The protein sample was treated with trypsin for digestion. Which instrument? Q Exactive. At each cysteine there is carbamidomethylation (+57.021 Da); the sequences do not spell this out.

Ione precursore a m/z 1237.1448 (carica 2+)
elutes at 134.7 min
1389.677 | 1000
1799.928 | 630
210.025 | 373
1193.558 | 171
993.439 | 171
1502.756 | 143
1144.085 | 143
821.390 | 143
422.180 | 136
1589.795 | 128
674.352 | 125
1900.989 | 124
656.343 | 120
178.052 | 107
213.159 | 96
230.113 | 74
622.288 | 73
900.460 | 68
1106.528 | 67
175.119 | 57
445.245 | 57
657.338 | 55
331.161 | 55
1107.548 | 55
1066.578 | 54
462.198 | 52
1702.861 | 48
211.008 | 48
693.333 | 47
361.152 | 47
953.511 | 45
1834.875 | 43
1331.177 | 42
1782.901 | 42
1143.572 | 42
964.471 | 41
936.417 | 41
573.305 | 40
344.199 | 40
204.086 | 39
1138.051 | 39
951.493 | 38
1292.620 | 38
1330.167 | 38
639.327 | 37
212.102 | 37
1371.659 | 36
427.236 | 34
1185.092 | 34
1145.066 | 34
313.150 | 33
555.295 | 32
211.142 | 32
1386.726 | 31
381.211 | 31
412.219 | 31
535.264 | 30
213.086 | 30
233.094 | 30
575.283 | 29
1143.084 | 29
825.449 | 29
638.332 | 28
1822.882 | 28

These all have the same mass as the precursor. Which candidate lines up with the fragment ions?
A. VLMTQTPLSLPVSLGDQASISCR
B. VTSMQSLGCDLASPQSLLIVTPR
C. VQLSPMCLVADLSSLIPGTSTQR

A = VLMTQTPLSLPVSLGDQASISCR.

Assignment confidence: confident
Peak identities: 175.119 is y1 +R, 422.180 is y3 +SC, 535.264 is y4 +I, 693.333 is y6 +AS, 821.390 is y7 +Q, 936.417 is y8 +D, 993.439 is y9 +G, 1106.528 is y10 +L, 1193.558 is y11 +S, 1292.620 is y12 +V, 1389.677 is y13 +P, 1502.756 is y14 +L, 1589.795 is y15 +S, 1702.861 is y16 +L, 1799.928 is y17 +P, 900.460 is y17++, 1900.989 is y18 +T, 213.159 is b2 +VL, 344.199 is b3 +M, 445.245 is b4 +T, 573.305 is b5 +Q, 674.352 is b6 +T, 1371.659 is y13-H2O, 1782.901 is y17-NH3, 427.236 is b4-H2O, 555.295 is b5-H2O, 656.343 is b6-H2O, 953.511 is b9-H2O, 211.142 is internal-PL, 212.102 is internal-TQ-H2O, 230.113 is internal-TQ, 233.094 is internal-MT, 313.150 is internal-TQT-H2O, 331.161 is internal-TQT, 361.152 is internal-MTQ, 462.198 is internal-MTQT